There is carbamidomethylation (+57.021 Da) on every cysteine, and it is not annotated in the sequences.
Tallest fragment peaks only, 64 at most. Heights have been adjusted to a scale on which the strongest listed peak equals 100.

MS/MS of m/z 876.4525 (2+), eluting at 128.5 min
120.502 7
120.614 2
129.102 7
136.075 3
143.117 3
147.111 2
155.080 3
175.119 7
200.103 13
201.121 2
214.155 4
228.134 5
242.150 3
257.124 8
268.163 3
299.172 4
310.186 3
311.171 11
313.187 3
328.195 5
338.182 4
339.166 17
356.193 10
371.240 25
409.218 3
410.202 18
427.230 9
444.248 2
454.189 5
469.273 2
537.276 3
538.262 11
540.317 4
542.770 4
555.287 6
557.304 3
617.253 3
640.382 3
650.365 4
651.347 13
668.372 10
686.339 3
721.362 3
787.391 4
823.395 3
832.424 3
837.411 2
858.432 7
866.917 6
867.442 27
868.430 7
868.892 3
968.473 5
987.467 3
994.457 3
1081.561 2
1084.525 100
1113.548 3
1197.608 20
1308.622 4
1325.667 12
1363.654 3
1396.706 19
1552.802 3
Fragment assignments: y1 = 175.119; b2 = 200.103; int QL-CO = 214.155; int AGV = 228.134; int QL = 242.150; b3 = 257.124; int VAQ = 299.172; int AQL = 313.187; a4 = 328.195; b4-H2O = 338.182; b4-NH3 = 339.166; b4 = 356.193; y3 = 371.240; b5-H2O = 409.218; b5-NH3 = 410.202; b5 = 427.230; b6-H2O = 537.276; b6-NH3 = 538.262; y10++ = 542.770; b6 = 555.287; y5 = 557.304; b7-H2O = 650.365; b7-NH3 = 651.347; b7 = 668.372; y6 = 686.339; y7 = 787.391; y8 = 858.432; parent-H2O++ = 867.442; y9 = 987.467; y10 = 1084.525; y11 = 1197.608; y12 = 1325.667; b14-H2O = 1363.654; y13 = 1396.706; y15 = 1552.802
Suggested sequence: QAGVAQLPEATEADPVR - 99%
Modifications: none
Formula: C74H122N22O27
Cleavages seen: 13 of 16

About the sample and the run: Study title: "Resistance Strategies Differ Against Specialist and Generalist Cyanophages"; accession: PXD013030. Enzymatic digestion was performed using trypsin. The peptide ions were fragmented by HCD; the mass spectrometer was Q Exactive.